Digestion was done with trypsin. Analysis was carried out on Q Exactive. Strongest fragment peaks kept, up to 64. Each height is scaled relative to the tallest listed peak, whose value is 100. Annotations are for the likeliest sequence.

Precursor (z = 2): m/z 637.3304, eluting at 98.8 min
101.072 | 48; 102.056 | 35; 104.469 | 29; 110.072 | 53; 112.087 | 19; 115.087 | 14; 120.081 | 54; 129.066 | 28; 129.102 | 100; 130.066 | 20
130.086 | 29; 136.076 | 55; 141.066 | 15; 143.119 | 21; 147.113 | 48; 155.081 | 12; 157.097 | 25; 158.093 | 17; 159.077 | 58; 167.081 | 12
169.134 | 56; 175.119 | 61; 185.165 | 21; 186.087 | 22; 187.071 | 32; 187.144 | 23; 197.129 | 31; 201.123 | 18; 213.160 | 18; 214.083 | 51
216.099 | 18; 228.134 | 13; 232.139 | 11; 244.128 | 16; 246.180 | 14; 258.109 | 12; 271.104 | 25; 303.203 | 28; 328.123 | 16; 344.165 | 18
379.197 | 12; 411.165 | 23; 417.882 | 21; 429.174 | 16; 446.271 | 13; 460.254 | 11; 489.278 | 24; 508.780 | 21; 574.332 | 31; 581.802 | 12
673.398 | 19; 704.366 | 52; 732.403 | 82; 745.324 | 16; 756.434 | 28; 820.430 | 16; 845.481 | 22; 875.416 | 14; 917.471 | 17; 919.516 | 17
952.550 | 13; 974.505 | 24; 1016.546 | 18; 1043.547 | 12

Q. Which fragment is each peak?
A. 175.12 = y1 +R | 232.14 = y2 +G | 446.27 = y4 +TL | 574.33 = y5 +Q | 673.40 = y6 +V | 820.43 = y7 +M[+15.9949] | 919.52 = y8 +V | 460.25 = y8^2 | 1016.55 = y9 +P | 508.78 = y9^2 | 129.07 = b2 +AG | 258.11 = b3 +E | 158.09 = y1-NH3 | 756.43 = y7-CH4SO | 952.55 = y9-CH4SO | 101.07 = a2 | 102.06 = Imm-E | 112.09 = Imm-R-NH3

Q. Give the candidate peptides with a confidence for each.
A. {"AGEPVM[+15.9949]VQTLGR": "99%"}

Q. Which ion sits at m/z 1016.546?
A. The annotation at m/z 1016.546 is y9, which stands for the last 9 residues (PVMVQTLGR), charge 1+.

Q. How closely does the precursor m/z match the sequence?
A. Calc. m/z 637.3321, error -2.6 ppm.

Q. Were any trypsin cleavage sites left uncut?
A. It has none.